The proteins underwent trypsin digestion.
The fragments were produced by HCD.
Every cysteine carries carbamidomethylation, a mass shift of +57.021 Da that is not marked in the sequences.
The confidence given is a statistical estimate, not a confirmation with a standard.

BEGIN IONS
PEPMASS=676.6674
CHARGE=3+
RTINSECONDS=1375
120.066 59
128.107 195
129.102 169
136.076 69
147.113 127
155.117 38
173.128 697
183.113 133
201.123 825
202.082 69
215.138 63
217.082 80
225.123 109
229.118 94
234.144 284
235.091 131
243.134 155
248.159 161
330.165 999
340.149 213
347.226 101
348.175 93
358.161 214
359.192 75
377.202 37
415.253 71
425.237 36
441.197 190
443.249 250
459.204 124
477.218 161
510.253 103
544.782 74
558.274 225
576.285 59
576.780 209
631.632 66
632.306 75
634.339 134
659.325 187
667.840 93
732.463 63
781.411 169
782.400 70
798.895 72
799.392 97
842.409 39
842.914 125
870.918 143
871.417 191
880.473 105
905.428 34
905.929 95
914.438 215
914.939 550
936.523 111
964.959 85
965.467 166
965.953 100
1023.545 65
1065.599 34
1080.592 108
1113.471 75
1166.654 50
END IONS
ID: VTSGSSNNDTGKVFGSLETK
Estimated probability: 99%
Runners-up: none in contention
Modified residues: none; Calculated mass: 2026.9807 Da; Share of listed intensity explained: 48%; Bonds covered: 12 of 19; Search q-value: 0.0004; Observed mass: 2026.980 Da; Order not fixed by the main ion series: S6-T10, G11-K12, G15-L17
Matched peaks:
| m/z | ion |
|---|---|
| 129.10 | y1-18 |
| 147.11 | y1 |
| 173.13 | a2 |
| 183.11 | b2-18 |
| 201.12 | b2 |
| 248.16 | y2 |
| 330.17 | internal SLE |
| 359.19 | y3-18 |
| 377.20 | y3 |
| 634.34 | y6 |
| 781.41 | y7 |
| 798.90 | y15^2+ |
| 799.39 | y15^2+ iso1 |
| 842.41 | y16^2+ |
| 870.92 | y17^2+ |
| 871.42 | y17^2+ iso1 |
| 880.47 | y8 |
| 905.43 | y18-18^2+ |
| 905.93 | y18-17^2+ |
| 914.44 | y18^2+ |
| 964.96 | y19^2+ |
| 965.47 | y19^2+ iso1 |
| 1065.60 | y10 |